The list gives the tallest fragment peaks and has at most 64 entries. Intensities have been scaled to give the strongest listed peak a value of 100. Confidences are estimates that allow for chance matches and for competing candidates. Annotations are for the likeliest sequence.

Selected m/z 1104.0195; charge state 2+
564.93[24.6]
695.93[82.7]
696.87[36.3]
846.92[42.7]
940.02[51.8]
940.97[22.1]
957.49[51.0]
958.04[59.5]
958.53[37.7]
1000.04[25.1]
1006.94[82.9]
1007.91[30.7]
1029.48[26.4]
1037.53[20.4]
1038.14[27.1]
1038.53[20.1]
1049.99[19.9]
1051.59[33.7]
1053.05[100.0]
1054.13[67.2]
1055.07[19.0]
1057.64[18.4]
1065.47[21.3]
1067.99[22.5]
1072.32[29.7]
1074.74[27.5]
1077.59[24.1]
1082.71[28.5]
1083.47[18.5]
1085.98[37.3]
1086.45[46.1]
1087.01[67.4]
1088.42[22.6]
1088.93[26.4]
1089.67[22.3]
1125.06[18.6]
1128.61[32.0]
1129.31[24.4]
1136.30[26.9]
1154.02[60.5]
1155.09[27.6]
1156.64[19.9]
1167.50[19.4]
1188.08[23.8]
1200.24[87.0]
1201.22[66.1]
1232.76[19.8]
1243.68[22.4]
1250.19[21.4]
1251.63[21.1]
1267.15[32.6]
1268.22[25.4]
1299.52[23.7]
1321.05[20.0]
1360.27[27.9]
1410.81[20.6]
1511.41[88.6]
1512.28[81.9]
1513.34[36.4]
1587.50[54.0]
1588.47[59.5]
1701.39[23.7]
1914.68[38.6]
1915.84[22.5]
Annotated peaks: 564.93 -> b3, 695.93 -> b4, 696.87 -> b4 M+1, 846.92 -> y7, 940.02 -> b6, 940.97 -> b6 M+1, 1006.94 -> y8, 1007.91 -> y8 M+1, 1154.02 -> y9, 1155.09 -> y9 M+1, 1200.24 -> b8, 1201.22 -> b8 M+1, 1250.19 -> y10-17, 1267.15 -> y10, 1268.22 -> y10 M+1, 1360.27 -> b9, 1511.41 -> y12, 1512.28 -> y12 M+1, 1587.50 -> b11, 1588.47 -> b11 M+1, 1701.39 -> b12, 1914.68 -> b14, 1915.84 -> b14 M+1
Call: [TMT6plex]-FSTMPFLFC[Carbamidomethyl]NINNVC[Carbamidomethyl]N
Confidence in the match: 0.99
PTMs: a TMT 6/10/11-plex tag on the N-terminus, carbamidomethylation on C9 and carbamidomethylation on C15
Precursor error: +1.5 ppm
Organism: Homo sapiens
Neutral mass: 2206.024 Da
Specificity: one end was not made by the enzyme
Order taken from the database: F1-T3, P5-F6, N10-I11, N13-V14, C15-N16

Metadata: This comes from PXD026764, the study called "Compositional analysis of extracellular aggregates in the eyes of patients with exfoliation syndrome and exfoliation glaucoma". Sampled organism(s): Homo sapiens. Capsules decellularized, lysed in SDS, S-trap trypsin digestion, TMT 11-plex labeling, pH 9 reversed-phase step elution by ACN percentage, then low-pH C18 nanoLC on Orbitrap Fusion with MS3 reporter detection. Sample conditions: material: lens capsule; fraction: 40% acetonitrile elution step. The digesting enzyme was trypsin. Mass spectrometer Orbitrap Fusion, fragmentation CID. Fragment tolerance: 0.5 m/z.